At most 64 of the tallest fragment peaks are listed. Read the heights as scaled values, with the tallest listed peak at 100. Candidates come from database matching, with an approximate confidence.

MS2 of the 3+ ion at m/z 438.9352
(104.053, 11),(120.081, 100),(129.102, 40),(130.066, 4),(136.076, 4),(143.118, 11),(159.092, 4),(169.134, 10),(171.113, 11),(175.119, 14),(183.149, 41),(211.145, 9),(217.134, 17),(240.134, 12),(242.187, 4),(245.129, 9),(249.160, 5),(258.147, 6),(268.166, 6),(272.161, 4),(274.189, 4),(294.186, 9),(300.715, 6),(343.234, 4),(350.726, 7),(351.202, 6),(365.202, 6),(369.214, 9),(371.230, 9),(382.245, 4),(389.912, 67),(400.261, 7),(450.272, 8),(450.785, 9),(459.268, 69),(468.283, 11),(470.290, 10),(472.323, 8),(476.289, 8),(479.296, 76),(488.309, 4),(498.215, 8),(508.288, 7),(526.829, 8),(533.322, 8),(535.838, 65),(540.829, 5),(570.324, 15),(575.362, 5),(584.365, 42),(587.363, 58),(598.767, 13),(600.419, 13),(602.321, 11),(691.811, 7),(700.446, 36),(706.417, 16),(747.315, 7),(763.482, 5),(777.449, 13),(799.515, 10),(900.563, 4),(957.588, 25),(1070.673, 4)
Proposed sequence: FPIGTVIKGQVR (confident)
Formula: C61H103N17O15
Calculated monoisotopic mass: 1313.7820 Da
Precursor error: +1.4 ppm
Explained intensity: 75%
Backbone bonds with an ion: 10 of 11
Protein: 30S ribosomal protein S1 (Amuc_0247, B2UME1)
Peak identities: 120.08: F immonium; 479.30: y9^2; 459.27: y4; 389.91: y11^3; 535.84: y10^2; 587.36: y5; 584.37: y11^2; 183.15: int PI-28; 700.45: y6; 957.59: y9; 217.13: a2; 175.12: y1; 240.13: int GTV-18; 171.11: int IG; 143.12: int IG-28; 468.28: int PIGTV; 799.52: y7; 470.29: y9-18^2; 245.13: b2; 211.15: int PI; 294.19: y5^2; 371.23: int IGTV; 450.79: y8^2; 369.21: int PIGT; 526.83: y10-18^2; 350.73: y6^2; 400.26: y7^2; 258.15: int GTV; 268.17: int PIG; 575.36: y11-18^2; 900.56: y8; 242.19: int IK; 1070.67: y10; 272.16: int IGT; 274.19: y2

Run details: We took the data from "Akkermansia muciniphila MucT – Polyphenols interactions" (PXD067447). Species: Akkermansia muciniphila ATCC BAA-835. Experimental condition: strain: MucT (ATCC BAA-835); material: cells; medium: basal medium; treatment: vehicle control; time: 12 h. Protease for the digest: trypsin. Instrument: Orbitrap Exploris 480, HCD.